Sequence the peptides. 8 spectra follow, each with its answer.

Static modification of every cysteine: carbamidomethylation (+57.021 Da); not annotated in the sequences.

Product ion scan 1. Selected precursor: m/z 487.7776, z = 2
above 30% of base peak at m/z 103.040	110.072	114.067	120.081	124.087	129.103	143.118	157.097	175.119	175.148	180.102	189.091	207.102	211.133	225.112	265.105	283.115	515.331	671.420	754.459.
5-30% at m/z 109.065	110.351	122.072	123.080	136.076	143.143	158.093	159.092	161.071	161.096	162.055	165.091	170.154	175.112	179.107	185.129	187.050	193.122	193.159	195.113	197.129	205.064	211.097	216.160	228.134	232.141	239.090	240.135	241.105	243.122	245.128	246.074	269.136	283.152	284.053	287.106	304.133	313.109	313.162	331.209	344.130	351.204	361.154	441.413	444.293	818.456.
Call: (+43.01)-IM(+15.99)GVALVGR
ID confidence: 0.90
Residues the ladder does not order: none
Annotation:
129.103: a1+
157.097: b1+
158.093: y1-NH3+
175.119: y1+
228.134: int. GVA
232.141: y2+
240.135: b2-CH4SO+
304.133: b2+
331.209: y3+
361.154: b3+
444.293: y4+
515.331: y5+
671.420: y7+
754.459: y8-CH4SO+
818.456: y8+

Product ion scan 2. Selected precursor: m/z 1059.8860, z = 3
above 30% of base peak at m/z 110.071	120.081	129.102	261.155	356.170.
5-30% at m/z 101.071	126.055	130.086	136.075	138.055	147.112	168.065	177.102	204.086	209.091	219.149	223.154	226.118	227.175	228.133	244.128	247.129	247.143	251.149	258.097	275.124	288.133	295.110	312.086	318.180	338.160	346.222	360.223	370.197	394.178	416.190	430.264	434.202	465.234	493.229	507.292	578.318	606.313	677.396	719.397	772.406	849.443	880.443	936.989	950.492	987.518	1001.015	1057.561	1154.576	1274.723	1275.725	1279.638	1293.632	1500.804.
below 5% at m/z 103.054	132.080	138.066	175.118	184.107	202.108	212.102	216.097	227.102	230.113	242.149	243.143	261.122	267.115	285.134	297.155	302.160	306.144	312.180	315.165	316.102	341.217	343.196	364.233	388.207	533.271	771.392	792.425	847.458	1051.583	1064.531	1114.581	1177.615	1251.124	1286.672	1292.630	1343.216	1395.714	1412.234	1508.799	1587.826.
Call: AFHHLLQTLNRPDSELQLNTGN(+0.98)GLFVNK
ID confidence: 0.99
Residues the ladder does not order: A1-H3, T8-D13, S14-E15
Annotation:
101.071: Q immonium
110.071: H immonium
120.081: F immonium
129.102: y1-H2O+
130.086: y1-NH3+
147.112: y1+
212.102: int. QT-H2O
216.097: int. NT
219.149: int. FV-CO
223.154: int. HL-CO
227.175: int. LL
228.133: int. LN
230.113: int. QT
242.149: int. LQ
243.143: y2-H2O+
244.128: y2-NH3+
247.129: int. HH-CO
247.143: int. FV
251.149: int. HL
261.155: y2+
275.124: int. HH
285.134: int. FH
318.180: int. GLF
338.160: b3-H2O+
343.196: y3-NH3+
356.170: b3+
360.223: y3+
364.233: int. HLL
388.207: int. HHL
465.234: a4+
493.229: b4+
507.292: y4+
578.318: a5+
606.313: b5+
677.396: y6+
719.397: b6+
772.406: b13++
792.425: y7+
847.458: b7+
849.443: y8+
880.443: b15++
936.989: b16++
950.492: y9+
1001.015: b17++
1057.561: b18++
1064.531: y10+
1114.581: b19++
1177.615: y11+
1251.124: b22++
1279.638: b23++
1286.672: y23++
1343.216: y24++

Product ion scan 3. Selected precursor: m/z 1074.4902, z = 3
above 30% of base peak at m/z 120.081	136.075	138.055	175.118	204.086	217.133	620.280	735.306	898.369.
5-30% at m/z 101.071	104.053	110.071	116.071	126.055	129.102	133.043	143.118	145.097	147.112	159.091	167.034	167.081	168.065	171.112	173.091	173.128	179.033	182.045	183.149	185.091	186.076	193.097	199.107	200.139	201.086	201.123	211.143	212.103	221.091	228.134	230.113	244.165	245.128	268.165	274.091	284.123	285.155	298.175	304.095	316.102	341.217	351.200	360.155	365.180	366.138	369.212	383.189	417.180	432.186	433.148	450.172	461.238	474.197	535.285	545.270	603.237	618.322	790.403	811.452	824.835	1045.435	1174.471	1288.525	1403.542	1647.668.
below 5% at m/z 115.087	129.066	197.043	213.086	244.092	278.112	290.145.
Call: TAGYGINILGMDPLGTPFDNEFYN(+0.98)GLCDR
ID confidence: 0.99
Residues the ladder does not order: T1-A2, Y4-I8, L9-T16, P17-F18, G25-L26
Annotation:
101.071: int. AG-CO
104.053: M immonium
120.081: F immonium
129.066: int. AG
133.043: C(cam) immonium
136.075: Y immonium
143.118: int. GI-CO
145.097: a2+
171.112: int. GI
173.091: b2+
175.118: y1+
183.149: int. PL-CO
185.091: int. DP-CO
193.097: int. GY-CO
199.107: int. TP
200.139: int. IN-CO
211.143: int. PL
212.103: b3-H2O+
213.086: int. DP
217.133: int. PF-CO
221.091: int. GY
228.134: int. IN
230.113: b3+
244.092: int. NE
245.128: int. PF
268.165: int. PLG
278.112: int. GYG
285.155: int. GIN
290.145: y2+
304.095: int. GMD
341.217: int. INI
360.155: int. PFD
369.212: int. PLGT
383.189: int. DPLG
417.180: int. LGMD
432.186: b5-H2O+
433.148: y3-NH3+
450.172: y3+
474.197: int. PFDN
545.270: b6-H2O+
603.237: int. PFDNE
620.280: y5+
735.306: y6+
790.403: b8+
898.369: y7+
1045.435: y8+
1174.471: y9+
1288.525: y10+
1403.542: y11+
1647.668: y13+

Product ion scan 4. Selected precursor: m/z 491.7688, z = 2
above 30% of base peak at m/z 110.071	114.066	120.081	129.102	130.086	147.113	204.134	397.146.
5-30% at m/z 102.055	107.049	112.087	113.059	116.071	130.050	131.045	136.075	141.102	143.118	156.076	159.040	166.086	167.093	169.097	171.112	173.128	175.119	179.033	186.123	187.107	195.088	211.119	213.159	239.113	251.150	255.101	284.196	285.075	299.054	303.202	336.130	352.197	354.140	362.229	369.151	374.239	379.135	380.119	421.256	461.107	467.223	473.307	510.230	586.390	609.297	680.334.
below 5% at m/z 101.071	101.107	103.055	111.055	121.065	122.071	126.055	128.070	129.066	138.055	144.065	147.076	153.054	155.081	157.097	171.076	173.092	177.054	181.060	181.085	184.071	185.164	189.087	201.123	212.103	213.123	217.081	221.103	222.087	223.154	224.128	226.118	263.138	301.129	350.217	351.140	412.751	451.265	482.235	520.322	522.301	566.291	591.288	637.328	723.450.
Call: (+43.01)-DTHLVAVGK
ID confidence: 0.90
Residues the ladder does not order: none
Annotation:
101.107: K immonium
110.071: H immonium
129.102: y1-H2O+
130.086: y1-NH3+
131.045: a1+
143.118: int. VA-CO
147.113: y1+
157.097: int. VG
159.040: b1+
171.112: int. VA
185.164: int. LV-CO
186.123: y2-H2O+
187.107: y2-NH3+
204.134: y2+
211.119: int. TH-CO
213.159: int. LV
221.103: int. TH-H2O
223.154: int. HL-CO
239.113: int. TH
251.150: int. HL
284.196: int. LVA
303.202: y3+
350.217: int. HLV
352.197: int. THL
362.229: y7++
369.151: a3+
374.239: y4+
379.135: b3-H2O+
397.146: b3+
412.751: y8++
421.256: int. HLVA
451.265: int. THLV
473.307: y5+
482.235: a4+
510.230: b4+
586.390: y6+
591.288: b5-H2O+
609.297: b5+
680.334: b6+
723.450: y7+

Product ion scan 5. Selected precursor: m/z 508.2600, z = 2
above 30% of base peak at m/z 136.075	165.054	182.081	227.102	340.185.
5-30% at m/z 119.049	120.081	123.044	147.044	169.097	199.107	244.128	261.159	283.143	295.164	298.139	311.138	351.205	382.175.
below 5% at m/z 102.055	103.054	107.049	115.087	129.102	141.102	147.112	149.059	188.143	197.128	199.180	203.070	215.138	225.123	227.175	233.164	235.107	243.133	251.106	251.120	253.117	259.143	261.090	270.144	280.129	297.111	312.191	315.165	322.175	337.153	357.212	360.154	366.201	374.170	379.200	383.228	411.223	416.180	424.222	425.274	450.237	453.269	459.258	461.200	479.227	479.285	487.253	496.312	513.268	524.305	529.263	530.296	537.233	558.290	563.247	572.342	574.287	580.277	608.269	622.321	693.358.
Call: EPILPSQMT
ID confidence: 0.85
Residues the ladder does not order: E1-P2, P5-Q7, M8-T9
Annotation:
102.055: a1+
199.107: a2+
227.102: b2+
251.106: y2+
312.191: a3+
322.175: b3-H2O+
340.185: b3+
425.274: a4+
453.269: b4+
563.247: y5+

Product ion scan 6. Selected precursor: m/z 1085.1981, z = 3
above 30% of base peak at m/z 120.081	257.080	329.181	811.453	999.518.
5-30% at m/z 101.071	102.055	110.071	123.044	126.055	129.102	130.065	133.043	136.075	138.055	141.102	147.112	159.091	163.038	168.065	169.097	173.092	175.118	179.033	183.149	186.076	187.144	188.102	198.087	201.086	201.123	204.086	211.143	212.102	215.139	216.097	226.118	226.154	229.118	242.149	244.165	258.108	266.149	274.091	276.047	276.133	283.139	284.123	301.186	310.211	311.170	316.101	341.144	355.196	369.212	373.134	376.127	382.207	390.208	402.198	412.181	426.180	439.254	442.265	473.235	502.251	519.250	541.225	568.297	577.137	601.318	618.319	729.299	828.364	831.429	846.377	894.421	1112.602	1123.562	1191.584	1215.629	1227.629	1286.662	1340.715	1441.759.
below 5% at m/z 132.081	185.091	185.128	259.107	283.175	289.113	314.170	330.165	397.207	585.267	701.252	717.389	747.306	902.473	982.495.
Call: NTLLCPQDAELQENWTLDLPANVVEGSAR
ID confidence: 0.99
Residues the ladder does not order: N1-T2, C5-W15, G26-A28
Annotation:
101.071: Q immonium
102.055: E immonium
133.043: C(cam) immonium
159.091: W immonium
175.118: y1+
188.102: a2+
198.087: b2-H2O+
216.097: b2+
283.139: int. PAN
301.186: a3+
311.170: b3-H2O+
314.170: int. AEL
329.181: b3+
330.165: int. TLD
341.144: int. PQD
382.207: int. PANV
390.208: y4+
397.207: int. DLPA
412.181: int. PQDA
439.254: int. LDLP
442.265: b4+
519.250: y5+
541.225: int. PQDAE
585.267: b5-NH3+
618.319: y6+
717.389: y7+
831.429: y8+
902.473: y9+
982.495: y10-NH3+
999.518: y10+
1112.602: y11+
1227.629: y12+
1340.715: y13+
1441.759: y14+

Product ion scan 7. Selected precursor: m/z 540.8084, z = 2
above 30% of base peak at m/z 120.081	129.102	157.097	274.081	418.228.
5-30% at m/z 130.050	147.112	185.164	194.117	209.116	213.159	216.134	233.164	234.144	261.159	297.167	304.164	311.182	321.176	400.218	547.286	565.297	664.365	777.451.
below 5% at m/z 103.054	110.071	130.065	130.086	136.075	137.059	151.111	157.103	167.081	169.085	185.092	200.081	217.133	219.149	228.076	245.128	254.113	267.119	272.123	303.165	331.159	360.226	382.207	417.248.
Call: (+43.01)-LFIVFPSSK
ID confidence: 0.90
Residues the ladder does not order: none
Annotation:
120.081: F immonium
129.102: a1+
130.086: y1-NH3+
147.112: y1+
157.097: b1+
167.081: int. PS-H2O
185.092: int. PS
185.164: int. IV-CO
213.159: int. IV
216.134: y2-H2O+
217.133: int. FP-CO
233.164: int. FI-CO
234.144: y2+
245.128: int. FP
254.113: int. PSS-H2O
261.159: int. FI
272.123: int. PSS
303.165: y3-H2O+
304.164: b2+
321.176: y3+
360.226: int. FIV
400.218: y4-H2O+
417.248: b3+
418.228: y4+
547.286: y5-H2O+
565.297: y5+
664.365: y6+
777.451: y7+

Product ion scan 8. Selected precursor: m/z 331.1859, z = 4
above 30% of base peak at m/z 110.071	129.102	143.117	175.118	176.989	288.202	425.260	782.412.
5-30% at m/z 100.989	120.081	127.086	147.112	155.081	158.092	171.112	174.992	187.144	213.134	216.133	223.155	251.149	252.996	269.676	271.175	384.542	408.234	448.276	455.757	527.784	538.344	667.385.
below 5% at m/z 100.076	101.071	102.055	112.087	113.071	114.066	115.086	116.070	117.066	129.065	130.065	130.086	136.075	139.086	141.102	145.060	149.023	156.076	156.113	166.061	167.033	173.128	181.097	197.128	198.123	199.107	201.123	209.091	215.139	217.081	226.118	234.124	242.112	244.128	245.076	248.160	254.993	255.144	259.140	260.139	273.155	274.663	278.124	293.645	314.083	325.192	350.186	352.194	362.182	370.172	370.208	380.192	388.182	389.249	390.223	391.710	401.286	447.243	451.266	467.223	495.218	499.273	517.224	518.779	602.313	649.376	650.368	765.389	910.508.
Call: AVPGSKDELHLR
ID confidence: 0.99
Residues the ladder does not order: A1-V2
Annotation:
102.055: E immonium
110.071: H immonium
112.087: R-NH3 immonium
117.066: int. GS-CO
127.086: int. PG-CO
143.117: a2+
145.060: int. GS
155.081: int. PG
158.092: y1-NH3+
171.112: b2+
175.118: y1+
197.128: int. VP
198.123: int. SK-H2O
213.134: y3++
216.133: int. SK
217.081: int. DE-CO
223.155: int. LH-CO
242.112: int. PGS
244.128: int. KD
245.076: int. DE
251.149: int. LH
255.144: int. GSK-H2O
269.676: y4++
271.175: y2-NH3+
273.155: int. GSK
288.202: y2+
352.194: y9+++
362.182: int. ELH-H2O
370.208: int. PGSK
380.192: int. ELH
384.542: y10+++
388.182: int. GSKD
391.710: y6++
408.234: y3-NH3+
425.260: y3+
447.243: y7-NH3++
455.757: y7++
495.218: int. DELH
499.273: y8++
518.779: y9-H2O++
527.784: y9++
538.344: y4+
649.376: y5-H2O+
667.385: y5+
765.389: y6-NH3+
782.412: y6+
910.508: y7+

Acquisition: The sample analysed here came from Rattus norvegicus. The study defines the protein composition of scent marks deposited by female rats and compares it with voided urine and clitoral gland extracts to identify the tissue origin of scent proteins. Samples come from Brown Norway and Wistar Han laboratory females and from wild-caught females, and were analysed by label-free quantitative proteomics. Proteins were digested with trypsin.